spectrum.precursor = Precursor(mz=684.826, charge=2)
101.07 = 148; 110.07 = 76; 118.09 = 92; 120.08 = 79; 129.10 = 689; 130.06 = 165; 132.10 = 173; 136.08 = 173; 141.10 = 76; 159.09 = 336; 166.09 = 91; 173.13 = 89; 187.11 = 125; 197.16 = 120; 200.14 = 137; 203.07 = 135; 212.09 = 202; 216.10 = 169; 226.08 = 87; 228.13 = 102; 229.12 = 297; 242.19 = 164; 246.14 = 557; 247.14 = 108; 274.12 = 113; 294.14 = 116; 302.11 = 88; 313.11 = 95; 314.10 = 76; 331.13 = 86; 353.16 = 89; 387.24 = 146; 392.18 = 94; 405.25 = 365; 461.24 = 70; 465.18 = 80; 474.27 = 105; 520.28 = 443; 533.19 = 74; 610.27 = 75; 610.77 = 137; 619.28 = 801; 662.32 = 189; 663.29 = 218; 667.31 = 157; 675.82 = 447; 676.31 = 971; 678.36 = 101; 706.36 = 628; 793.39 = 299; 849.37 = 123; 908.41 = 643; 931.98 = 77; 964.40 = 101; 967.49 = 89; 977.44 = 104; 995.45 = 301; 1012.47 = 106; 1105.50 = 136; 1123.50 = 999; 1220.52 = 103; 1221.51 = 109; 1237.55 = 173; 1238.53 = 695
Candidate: KLYDWSDSQNL (99%)
Mods: none | Molecular formula: C61H89N15O21 | Theoretical neutral mass: 1367.6357 Da | Explained intensity: 72% | Cleavages seen: 9 of 10 | Protein: SMC5-SMC6 complex localization factor protein 1 (SLF1, Q9BQI6) | Residues: 554-564 | Protein's organism: Homo sapiens | Measured neutral mass: 1367.637 Da
Fragment ions: 101.07: immonium Q, 132.10: y1, 136.08: immonium Y, 159.09: immonium W, 203.07: int(SD), 216.10: int(SQ), 228.13: y2-H2O, 229.12: y2-NH3, 242.19: b2, 246.14: y2, 274.12: int(WS), 302.11: int(DW), 313.11: int(DSQ-H2O), 331.13: int(DSQ), 387.24: b3-H2O, 392.18: int(LYD), 405.25: b3, 461.24: y4, 465.18: int(YDW), 520.28: b4, 610.27: b10-H2O++, 610.77: b10-NH3++, 619.28: b10++, 663.29: y6, 675.82: precursor-H2O++, 676.31: precursor-NH3++, 678.36: a5, 706.36: b5, 793.39: b6, 849.37: y7, 908.41: b7, 964.40: y8, 977.44: b8-H2O, 995.45: b8, 1105.50: b9-H2O, 1123.50: b9, 1220.52: b10-NH3, 1237.55: b10

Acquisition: The sample material stems from Homo sapiens. Recorded for this sample: run type: fraction series; strain: SK-N-MC expressing HLA-A*02:01; material: cells; health: Ewing sarcoma; treatment: interferon gamma; dose: 100 IU/mL; time: 24 h; extract: HLA class I peptides (bb7.2 immunoprecipitation); fraction: 10. Data were acquired on peptides that had not been treated with a protease. The peptide ions were fragmented by HCD; the mass spectrometer was Orbitrap Fusion.